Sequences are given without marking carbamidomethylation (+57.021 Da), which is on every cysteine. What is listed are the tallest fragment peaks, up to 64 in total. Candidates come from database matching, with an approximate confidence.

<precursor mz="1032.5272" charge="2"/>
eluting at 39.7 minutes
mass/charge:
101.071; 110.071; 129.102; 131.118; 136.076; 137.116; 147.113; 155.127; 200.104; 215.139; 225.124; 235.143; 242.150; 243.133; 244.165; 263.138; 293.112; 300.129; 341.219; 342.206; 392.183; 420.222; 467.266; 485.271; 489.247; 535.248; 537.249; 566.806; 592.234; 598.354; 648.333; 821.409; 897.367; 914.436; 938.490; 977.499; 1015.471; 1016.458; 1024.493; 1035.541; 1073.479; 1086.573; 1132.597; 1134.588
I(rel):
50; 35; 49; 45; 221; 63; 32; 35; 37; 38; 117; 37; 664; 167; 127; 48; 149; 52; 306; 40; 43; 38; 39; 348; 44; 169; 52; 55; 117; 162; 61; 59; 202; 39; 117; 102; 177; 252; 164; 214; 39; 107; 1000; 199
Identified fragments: y1+ = 147.113, y2+ = 244.165, y5+ = 485.271, y6+ = 598.354, y9+ = 938.490, y10+ = 1035.541, y11+ = 1132.597, y11++ = 566.806, b2+ = 242.150, b3+ = 341.219, y1-H2O+ = 129.102, b2-NH3+ = 225.124, b9-H2O+ = 914.436, internal VY-CO = 235.143, internal VY = 263.138, internal YE = 293.112, internal GGGQ = 300.129, internal VYE = 392.183, internal QPPP = 420.222, internal PPPQD = 535.248, internal PPPQDL = 648.333, imm(Q) = 101.071, imm(Y) = 136.076
Possible peptides:
1. LQVYEGGGQPPPQDLPGSPK (confidence 90%)
Elemental formula: C92H142N24O30
Calculated monoisotopic mass: 2063.0324 Da
Error: +3.6 ppm
Share of listed intensity explained: 67%
From protein: Kinesin-like protein KIF18B (KIF18B, Q86Y91)
Residues: 387-406
Protein's organism: Homo sapiens
Observed mass: 2063.040 Da
Residues whose order the peaks leave open: L1-Q2, Y4-Q9, P12-D14, P16-S18

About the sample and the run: This sample is of Homo sapiens origin. Experimental condition: strain: HEK293T; material: nuclear extract pull-down; extract: mononucleosome pull-down, in-gel digest; bait: H2AK119ub1 mononucleosome and unmodified H2A mononucleosome mixed. Peptides were generated by digestion with trypsin. Fragmentation: HCD; instrument: Q Exactive.